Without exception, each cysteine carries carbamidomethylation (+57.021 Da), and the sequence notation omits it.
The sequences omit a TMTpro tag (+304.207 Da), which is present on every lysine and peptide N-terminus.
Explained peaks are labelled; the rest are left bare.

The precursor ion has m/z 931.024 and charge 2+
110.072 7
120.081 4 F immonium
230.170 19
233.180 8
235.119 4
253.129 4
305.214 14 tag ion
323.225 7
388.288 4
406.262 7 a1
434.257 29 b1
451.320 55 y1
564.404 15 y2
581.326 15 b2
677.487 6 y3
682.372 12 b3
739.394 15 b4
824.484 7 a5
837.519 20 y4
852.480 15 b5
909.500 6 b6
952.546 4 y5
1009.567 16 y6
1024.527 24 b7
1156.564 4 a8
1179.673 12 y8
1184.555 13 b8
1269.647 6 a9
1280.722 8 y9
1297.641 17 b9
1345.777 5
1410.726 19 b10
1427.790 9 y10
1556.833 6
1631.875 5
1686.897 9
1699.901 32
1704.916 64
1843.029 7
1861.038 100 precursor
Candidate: EFTGLGDCLIK, probability 0.99
Modified residues: only the fixed ones
Formula: C71[13C]14H139N15[15N]4O24S
Intensity explained: 71%
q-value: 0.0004
Observed mass: 1860.033 Da
Order not shown by the fragments: none

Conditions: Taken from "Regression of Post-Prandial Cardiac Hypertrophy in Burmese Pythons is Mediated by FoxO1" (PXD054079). In terms of species, the sample is from Python bivittatus. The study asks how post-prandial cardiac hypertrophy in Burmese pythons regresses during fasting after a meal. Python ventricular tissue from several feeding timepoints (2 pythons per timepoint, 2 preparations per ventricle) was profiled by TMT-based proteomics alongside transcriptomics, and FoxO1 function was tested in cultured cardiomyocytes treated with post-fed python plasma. Conditions of this sample: material: heart ventricle tissue; mixed: pooled feeding timepoints (TMT multiplex). The protease used was trypsin. The peptides were measured on Q Exactive HF-X. Fragments with a clear isotope pattern were recalculated as singly charged ions.